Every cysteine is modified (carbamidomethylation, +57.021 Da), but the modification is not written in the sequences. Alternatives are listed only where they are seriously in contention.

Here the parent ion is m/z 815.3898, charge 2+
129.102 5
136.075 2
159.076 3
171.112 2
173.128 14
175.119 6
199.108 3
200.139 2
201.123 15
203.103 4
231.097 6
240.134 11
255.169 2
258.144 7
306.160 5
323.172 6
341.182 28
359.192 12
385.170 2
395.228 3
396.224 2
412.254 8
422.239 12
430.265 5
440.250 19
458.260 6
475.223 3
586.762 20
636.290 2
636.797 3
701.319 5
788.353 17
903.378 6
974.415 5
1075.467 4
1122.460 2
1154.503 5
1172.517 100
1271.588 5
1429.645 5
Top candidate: TVGTVPTADSPENADR (prob. 0.99)
Monoisotopic mass: 1628.7642 Da | Error: +0.5 ppm | Protein: Uncharacterized protein (GL50803_007035, A0A644EY49) | Taxon: Giardia intestinalis | Neutral mass: 1628.765 Da
Assignments:
  159.076 GT internal
  171.112 PT-CO internal
  173.128 a2
  175.119 y1
  199.108 PT internal
  201.123 b2
  240.134 b3-H2O
  258.144 b3
  341.182 b4-H2O
  359.192 b4
  385.170 PTAD internal
  430.265 a5
  440.250 b5-H2O
  458.260 b5
  475.223 y4
  586.762 y11 2+
  636.290 y12 2+
  636.797 y12 2+ isotope
  701.319 y6
  788.353 y7
  903.378 y8
  974.415 y9
  1075.467 y10
  1154.503 y11-H2O
  1172.517 y11
  1271.588 y12
  1429.645 y14

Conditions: The sample is from Giardia lamblia ATCC 50803. Proteomic comparison of two UV-mutagenesis-derived, in vitro selected metronidazole-resistant Giardia intestinalis lines (M1, M2) and a spontaneous sensitive revertant (M1NR) with their parental line WB-C6, to find changes underlying metronidazole resistance. Four replicates per line were grown without metronidazole; M1 was also grown with 20 µM metronidazole. Experimental condition: material: trophozoite cells; medium: TYI-S-33; strain: WB-C6; genotype: parental, metronidazole sensitive. enzyme=trypsin. MS instrument: Q Exactive Plus | fragmentation: HCD.